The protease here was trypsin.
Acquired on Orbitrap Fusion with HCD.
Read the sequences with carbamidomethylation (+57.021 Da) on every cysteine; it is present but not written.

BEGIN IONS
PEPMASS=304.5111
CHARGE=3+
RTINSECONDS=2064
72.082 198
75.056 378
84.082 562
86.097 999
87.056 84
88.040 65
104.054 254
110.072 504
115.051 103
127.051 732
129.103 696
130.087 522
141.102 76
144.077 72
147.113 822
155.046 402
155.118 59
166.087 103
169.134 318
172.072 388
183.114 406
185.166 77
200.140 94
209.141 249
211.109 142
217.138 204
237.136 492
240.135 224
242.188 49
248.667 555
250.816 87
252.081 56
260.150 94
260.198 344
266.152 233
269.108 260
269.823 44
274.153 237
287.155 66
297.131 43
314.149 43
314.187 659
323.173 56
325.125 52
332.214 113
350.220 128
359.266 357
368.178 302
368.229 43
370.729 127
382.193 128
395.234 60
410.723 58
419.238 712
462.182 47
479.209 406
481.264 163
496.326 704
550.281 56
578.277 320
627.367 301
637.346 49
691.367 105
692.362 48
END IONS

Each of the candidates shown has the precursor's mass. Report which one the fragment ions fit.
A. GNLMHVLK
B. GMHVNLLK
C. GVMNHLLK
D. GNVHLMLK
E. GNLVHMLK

Answer: A
How many b and y ions match? 9 for A, 2 for B, 2 for C, 4 for D and 6 for E.

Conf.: 99%
Interpreted peaks:
72.082 Imm-V
84.082 Imm-K-NH3
86.097 Imm-L/I
87.056 Imm-N
104.054 Imm-M
110.072 Imm-H
129.103 y1-H2O
130.087 y1-NH3
144.077 a2
147.113 y1
155.046 b2-NH3
172.072 b2
209.141 int(HV-CO)
237.136 int(HV)
242.188 y2-H2O
248.667 y4²⁺
260.198 y2
269.108 int(MH)
314.187 y5²⁺
350.220 int(HVL)
359.266 y3
368.178 int(MHV)
370.729 y6²⁺
382.193 int(LMH)
419.238 y7-NH3²⁺
481.264 int(LMHV)
496.326 y4
627.367 y5